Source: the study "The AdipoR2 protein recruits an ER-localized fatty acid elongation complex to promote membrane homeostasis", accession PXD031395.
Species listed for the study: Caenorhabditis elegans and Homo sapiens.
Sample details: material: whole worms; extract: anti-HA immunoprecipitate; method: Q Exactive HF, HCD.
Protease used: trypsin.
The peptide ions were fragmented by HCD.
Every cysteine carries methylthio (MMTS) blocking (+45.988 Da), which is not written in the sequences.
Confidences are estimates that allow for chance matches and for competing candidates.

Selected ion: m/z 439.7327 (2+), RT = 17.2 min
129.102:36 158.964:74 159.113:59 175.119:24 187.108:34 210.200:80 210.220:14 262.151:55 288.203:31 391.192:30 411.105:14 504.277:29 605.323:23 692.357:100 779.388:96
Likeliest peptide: VSSTLESR, very strong
Monoisotopic mass: 877.4505 Da
Matched intensity: 64%
Bond coverage: 7 of 7
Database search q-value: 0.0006
Source protein: V-type proton ATPase subunit E (vha-8, Q95X44)
Organism: Caenorhabditis elegans
Neutral mass: 877.451 Da
Order not fixed by the main ion series: none
Matched peaks: 159.113: a2, 175.119: y1, 187.108: b2, 262.151: y2, 391.192: y3, 504.277: y4, 605.323: y5, 692.357: y6, 779.388: y7